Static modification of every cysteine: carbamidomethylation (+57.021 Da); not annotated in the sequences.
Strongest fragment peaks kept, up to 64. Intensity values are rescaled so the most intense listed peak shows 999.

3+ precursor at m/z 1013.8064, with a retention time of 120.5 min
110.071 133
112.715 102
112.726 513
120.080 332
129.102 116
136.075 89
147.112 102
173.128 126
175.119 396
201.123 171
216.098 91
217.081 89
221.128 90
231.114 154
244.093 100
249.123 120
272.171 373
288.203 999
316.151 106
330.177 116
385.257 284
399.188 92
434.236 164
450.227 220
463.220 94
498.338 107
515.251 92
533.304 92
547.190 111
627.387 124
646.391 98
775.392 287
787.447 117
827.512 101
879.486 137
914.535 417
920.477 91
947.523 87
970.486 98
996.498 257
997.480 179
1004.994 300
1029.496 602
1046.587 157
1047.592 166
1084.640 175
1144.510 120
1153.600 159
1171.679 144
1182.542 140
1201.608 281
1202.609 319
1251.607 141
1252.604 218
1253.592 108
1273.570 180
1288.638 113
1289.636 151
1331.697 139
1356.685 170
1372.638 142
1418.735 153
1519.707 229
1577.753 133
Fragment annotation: 175.119: y1+ +R; 272.171: y2+ +P; 385.257: y3+ +L; 498.338: y4+ +I; 627.387: y5+ +E; 827.512: y7+ +SL; 914.535: y8+ +S; 1084.640: y10+ +GI; 1171.679: y11+ +S; 1331.697: y12+ +C; 1418.735: y13+ +S; 547.190: b5+
Proposed sequence: DSSQESQSGTVSDAELSCSGISSLEILPR
Est. probability: 0.90
Other possibilities: -
PTMs: only the fixed ones | Molecular formula: C122H203N35O53S | Calculated monoisotopic mass: 3038.3986 Da | Mass error: -0.4 ppm | Cleavages seen: 12 of 28 | Species: Mus musculus

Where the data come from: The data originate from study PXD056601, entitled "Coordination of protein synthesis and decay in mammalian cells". This sample is of Mus musculus origin. Digestion of the proteins employed trypsin. These are HCD spectra acquired on Orbitrap Exploris 480.